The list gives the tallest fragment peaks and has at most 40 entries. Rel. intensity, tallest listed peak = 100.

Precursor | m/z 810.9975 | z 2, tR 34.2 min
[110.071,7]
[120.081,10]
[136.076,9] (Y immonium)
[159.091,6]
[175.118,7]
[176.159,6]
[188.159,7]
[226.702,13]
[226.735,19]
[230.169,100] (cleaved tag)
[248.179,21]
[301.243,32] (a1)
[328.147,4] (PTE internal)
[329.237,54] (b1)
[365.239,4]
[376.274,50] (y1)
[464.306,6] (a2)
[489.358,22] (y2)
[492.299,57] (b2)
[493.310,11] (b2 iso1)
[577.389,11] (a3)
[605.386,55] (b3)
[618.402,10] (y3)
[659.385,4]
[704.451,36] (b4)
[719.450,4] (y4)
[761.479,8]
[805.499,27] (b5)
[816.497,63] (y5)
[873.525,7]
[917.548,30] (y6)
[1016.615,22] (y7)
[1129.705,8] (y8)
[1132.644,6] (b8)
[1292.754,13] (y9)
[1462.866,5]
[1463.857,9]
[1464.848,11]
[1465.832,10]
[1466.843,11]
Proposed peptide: [TMT6plex]-VYIVTPTEIK[TMT6plex], high
Theoretical neutral mass: 1619.9904 Da; Error: -6.1 ppm; Share of listed intensity explained: 79%; Bond coverage: 9 of 9; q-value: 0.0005

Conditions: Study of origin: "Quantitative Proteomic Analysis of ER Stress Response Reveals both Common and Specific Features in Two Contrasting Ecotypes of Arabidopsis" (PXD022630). The sample under study is from Arabidopsis thaliana. Experimental condition: material: whole seedlings. Proteins were cut into peptides with trypsin. MS/MS on Q Exactive, fragmentation by HCD.